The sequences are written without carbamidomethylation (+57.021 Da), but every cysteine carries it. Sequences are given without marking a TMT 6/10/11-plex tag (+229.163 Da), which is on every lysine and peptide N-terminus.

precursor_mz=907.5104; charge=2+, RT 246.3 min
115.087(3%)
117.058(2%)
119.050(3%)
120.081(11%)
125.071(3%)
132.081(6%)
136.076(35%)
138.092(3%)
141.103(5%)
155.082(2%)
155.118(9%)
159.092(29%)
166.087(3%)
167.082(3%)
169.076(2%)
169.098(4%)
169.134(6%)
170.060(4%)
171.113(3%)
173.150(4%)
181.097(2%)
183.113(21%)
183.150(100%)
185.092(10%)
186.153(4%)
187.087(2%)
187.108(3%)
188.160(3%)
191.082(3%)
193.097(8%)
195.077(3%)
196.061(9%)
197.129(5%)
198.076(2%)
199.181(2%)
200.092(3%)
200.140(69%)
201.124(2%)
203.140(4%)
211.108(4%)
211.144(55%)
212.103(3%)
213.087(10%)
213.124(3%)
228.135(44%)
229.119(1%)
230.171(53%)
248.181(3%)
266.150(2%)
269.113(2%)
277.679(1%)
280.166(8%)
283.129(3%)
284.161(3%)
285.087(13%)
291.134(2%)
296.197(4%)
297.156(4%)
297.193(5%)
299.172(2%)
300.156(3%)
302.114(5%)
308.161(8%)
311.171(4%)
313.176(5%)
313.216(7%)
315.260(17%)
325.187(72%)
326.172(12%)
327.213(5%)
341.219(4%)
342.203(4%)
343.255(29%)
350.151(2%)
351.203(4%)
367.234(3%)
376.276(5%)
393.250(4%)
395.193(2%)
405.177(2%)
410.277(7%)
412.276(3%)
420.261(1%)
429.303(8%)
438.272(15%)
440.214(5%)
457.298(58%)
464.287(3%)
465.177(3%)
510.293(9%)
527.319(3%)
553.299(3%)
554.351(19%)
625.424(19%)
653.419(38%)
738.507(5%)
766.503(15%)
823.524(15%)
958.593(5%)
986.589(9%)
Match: LNPVIGYWDPLNLA
Posterior probability: 70%
Runners-up: LNPVLGYWDPLNLA [25%]
I/L variants: identical fragment masses.
Annotated peaks (first sequence): internal PLN at 325.19; b(2) at 457.30; tag ion at 230.17; b(4) at 653.42; Y immonium at 136.08; W immonium at 159.09; b(1) at 343.26; b(3) at 554.35; a(4) at 625.42; a(1) at 315.26; internal PLNL at 438.27; b(6) at 823.52; b(5) at 766.50; internal DPL at 326.17; y(5)-NH3 at 510.29; b(7) at 986.59; a(2) at 429.30; internal DPLN at 440.21; a(5) at 738.51; a(7) at 958.59; y(2) at 203.14; internal NPV at 311.17; internal LNL at 341.22; y(5) at 527.32; y(3)-NH3 at 300.16; internal PVIG at 367.23; internal YWD at 465.18; y(3)-H2O at 299.17

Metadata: The sample comes from Emiliania huxleyi. Proteolysis: trypsin. Instrument: Q Exactive HF; fragmentation: HCD.